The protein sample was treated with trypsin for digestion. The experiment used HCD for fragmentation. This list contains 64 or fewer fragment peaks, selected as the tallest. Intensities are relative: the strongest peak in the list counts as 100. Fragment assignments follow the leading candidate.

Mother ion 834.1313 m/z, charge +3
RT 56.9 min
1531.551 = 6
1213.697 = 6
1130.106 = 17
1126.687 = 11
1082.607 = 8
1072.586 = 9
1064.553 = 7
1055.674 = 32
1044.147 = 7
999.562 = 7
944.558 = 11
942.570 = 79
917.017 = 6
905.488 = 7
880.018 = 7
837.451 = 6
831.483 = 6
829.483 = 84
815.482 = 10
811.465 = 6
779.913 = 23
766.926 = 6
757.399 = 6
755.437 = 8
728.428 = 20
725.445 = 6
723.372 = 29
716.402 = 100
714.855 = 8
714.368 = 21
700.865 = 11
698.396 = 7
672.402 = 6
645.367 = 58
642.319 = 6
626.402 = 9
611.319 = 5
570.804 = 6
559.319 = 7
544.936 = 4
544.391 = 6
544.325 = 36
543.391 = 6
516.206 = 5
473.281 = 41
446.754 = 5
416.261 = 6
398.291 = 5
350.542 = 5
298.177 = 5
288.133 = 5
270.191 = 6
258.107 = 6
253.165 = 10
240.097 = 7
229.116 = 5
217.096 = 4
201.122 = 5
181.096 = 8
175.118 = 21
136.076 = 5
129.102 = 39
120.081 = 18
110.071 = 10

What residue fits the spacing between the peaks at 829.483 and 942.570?
The gap amounts to 113.087; the matching residue is leucine or isoleucine (L/I) at residue mass 113.084.

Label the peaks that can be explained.
| m/z | ion |
|---|---|
| 175.12 | y1 +R |
| 416.26 | y3 +LQ |
| 473.28 | y4 +G |
| 544.33 | y5 +A |
| 645.37 | y6 +T |
| 716.40 | y7 +A |
| 829.48 | y8 +L |
| 942.57 | y9 +I |
| 1126.69 | y11 +AI |
| 270.19 | b2 +LR |
| 398.29 | b3 +K |
| 626.40 | b5 +LD |
| 755.44 | b6 +E |
| 570.80 | b9++ +QQE |
| 723.37 | b12++ +FSA |
| 779.91 | b13++ +I |
| 698.40 | y7-H2O |
| 811.47 | y8-H2O |
| 253.17 | b2-NH3 |
| 714.37 | b12-H2O++ |
| 714.86 | b12-NH3++ |
| 201.12 | int(LD-CO) |
| 229.12 | int(LD) |
| 240.10 | int(EQ-H2O) |
| 258.11 | int(EQ) |
| 120.08 | immonium F |

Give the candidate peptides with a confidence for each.
LRKLDEQQEFSAIILATAGLQR [99%]